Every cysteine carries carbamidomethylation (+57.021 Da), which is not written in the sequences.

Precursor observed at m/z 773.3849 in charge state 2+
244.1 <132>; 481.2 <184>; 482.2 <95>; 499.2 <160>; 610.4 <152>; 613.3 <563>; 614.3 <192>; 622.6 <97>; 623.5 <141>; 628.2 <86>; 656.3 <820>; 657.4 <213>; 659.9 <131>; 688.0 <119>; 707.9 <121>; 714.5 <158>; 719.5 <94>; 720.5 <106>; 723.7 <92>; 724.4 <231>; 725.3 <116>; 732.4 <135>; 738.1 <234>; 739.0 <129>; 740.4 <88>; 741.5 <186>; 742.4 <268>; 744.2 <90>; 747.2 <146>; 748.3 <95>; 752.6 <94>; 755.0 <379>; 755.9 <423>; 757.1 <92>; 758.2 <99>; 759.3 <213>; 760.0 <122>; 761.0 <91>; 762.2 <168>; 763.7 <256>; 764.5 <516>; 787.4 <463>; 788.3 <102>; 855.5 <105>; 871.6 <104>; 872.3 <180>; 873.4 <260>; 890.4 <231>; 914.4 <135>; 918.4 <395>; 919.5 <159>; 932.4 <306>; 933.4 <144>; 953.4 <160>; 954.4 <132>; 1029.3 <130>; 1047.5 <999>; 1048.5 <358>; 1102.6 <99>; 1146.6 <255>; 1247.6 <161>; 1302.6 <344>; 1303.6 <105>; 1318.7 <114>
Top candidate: LNATVEMMPVTDPK
Est. probability: 99%
Modified residues: none
Chemical formula: C66H112N16O22S2
Precursor mass error: -1.7 ppm
Share of listed intensity explained: 53%
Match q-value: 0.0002
Precursor neutral mass: 1544.755 Da
Residues the ladder does not order: L1-N2, P9-D12, P13-K14
Assignments:
244.1 <132> y2; 481.2 <184> b5-18; 482.2 <95> none; 499.2 <160> b5; 610.4 <152> b6-18; 613.3 <563> none; 614.3 <192> none; 622.6 <97> none; 623.5 <141> none; 628.2 <86> b6; 656.3 <820> y6; 657.4 <213> y6 M+1; 659.9 <131> y12^2; 688.0 <119> none; 707.9 <121> none; 714.5 <158> none; 719.5 <94> none; 720.5 <106> none; 723.7 <92> none; 724.4 <231> none; 725.3 <116> none; 732.4 <135> none; 738.1 <234> none; 739.0 <129> none; 740.4 <88> none; 741.5 <186> none; 742.4 <268> b7-17; 744.2 <90> none; 747.2 <146> none; 748.3 <95> none; 752.6 <94> none; 755.0 <379> none; 755.9 <423> none; 757.1 <92> none; 758.2 <99> none; 759.3 <213> b7; 760.0 <122> none; 761.0 <91> none; 762.2 <168> none; 763.7 <256> none; 764.5 <516> precursor-18^2; 787.4 <463> y7; 788.3 <102> y7 M+1; 855.5 <105> none; 871.6 <104> none; 872.3 <180> b8-18; 873.4 <260> b8-17; 890.4 <231> b8; 914.4 <135> none; 918.4 <395> y8; 919.5 <159> y8 M+1; 932.4 <306> none; 933.4 <144> none; 953.4 <160> none; 954.4 <132> none; 1029.3 <130> none; 1047.5 <999> y9; 1048.5 <358> y9 M+1; 1102.6 <99> none; 1146.6 <255> y10; 1247.6 <161> y11; 1302.6 <344> b12; 1303.6 <105> b12 M+1; 1318.7 <114> y12

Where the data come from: Digest: trypsin. Fragmentation was carried out by CID. The fragment scans are low resolution (about ±0.5 m/z).